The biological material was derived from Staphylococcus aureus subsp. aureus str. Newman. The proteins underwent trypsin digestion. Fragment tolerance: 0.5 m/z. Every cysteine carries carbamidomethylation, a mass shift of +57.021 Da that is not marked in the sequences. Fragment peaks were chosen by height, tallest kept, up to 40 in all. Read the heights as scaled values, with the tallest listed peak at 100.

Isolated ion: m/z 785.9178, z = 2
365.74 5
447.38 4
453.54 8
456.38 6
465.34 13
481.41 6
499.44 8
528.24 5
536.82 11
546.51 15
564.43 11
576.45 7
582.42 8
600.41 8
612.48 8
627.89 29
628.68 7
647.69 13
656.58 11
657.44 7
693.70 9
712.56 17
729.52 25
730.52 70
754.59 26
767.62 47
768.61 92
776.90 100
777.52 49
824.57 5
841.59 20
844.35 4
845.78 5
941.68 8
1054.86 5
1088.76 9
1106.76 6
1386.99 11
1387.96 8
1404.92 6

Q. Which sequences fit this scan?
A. LQQELNDK[Label:13C(6)15N(2)]ENR[Label:13C(6)15N(4)]R[Label:13C(6)15N(4)]
Confidence: confident

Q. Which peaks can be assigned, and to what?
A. y3 = 465.34, y5 = 730.52, y6 = 845.78, y8++ = 536.82, y11++ = 729.52, b4 = 499.44, b5 = 612.48, b7 = 841.59, b9 = 1106.76, b11 = 1386.99, y3-H2O = 447.38, y4-H2O = 576.45, y5-H2O = 712.56, y7-H2O = 941.68, y8-H2O = 1054.86, y10-H2O++ = 656.58, b4-H2O = 481.41, b7-NH3 = 824.57, b9-H2O = 1088.76, precursor-H2O++ = 776.90, b11 M+1 = 1387.96

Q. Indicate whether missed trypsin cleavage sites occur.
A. None were missed.

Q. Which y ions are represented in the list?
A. y3, y5, y6, y8 and y11.